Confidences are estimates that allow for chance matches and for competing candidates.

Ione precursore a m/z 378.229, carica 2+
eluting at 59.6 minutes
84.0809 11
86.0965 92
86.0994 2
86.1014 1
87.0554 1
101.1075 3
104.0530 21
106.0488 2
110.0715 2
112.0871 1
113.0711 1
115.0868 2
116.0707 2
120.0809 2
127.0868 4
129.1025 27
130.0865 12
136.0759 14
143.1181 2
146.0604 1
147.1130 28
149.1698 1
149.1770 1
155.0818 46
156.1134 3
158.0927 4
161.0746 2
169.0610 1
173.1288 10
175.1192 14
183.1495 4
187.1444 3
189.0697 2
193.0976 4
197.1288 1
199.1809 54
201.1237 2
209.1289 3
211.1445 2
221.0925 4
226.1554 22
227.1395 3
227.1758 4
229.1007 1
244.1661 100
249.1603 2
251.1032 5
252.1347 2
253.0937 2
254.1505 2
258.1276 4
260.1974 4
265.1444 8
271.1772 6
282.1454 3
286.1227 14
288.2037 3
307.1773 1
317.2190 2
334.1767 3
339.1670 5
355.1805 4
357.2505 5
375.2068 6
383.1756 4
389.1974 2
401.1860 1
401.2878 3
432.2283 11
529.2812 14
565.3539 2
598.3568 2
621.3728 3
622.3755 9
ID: LIPGMPK
Confidence: firm, 98%
PTMs: none | Elemental formula: C35H62N8O8S | Matched intensity: 76% | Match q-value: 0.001 | Protein's organism: Fusobacterium nucleatum | Order not fixed by the main ion series: none
Fragment matches:
244.17	y2
86.10	imm(L/I)
199.18	a2
155.08	internal-PG
147.11	y1
129.10	y1-18
226.16	y2-18
104.05	imm(M)
286.12	internal-PGM
529.28	y5
130.09	y1-17
84.08	imm(K-17)
432.23	y4
265.14	y5^2+
375.21	y3
227.18	b2
127.09	internal-PG-28
183.15	internal-IP-28
383.18	internal-PGMP
101.11	imm(K)
227.14	y2-17
189.07	internal-GM
211.14	internal-IP
161.07	internal-GM-28
229.10	internal-MP

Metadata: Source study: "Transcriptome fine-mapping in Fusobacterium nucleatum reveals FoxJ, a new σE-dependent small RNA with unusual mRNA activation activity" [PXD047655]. This sample is of Fusobacterium nucleatum subsp. nucleatum ATCC 23726 origin. Conditions of this sample: strain: ATCC 23726; material: cells; genome: NZ_CP028109.1. The digestion used trypsin. Recorded with HCD fragmentation (instrument: Orbitrap Fusion).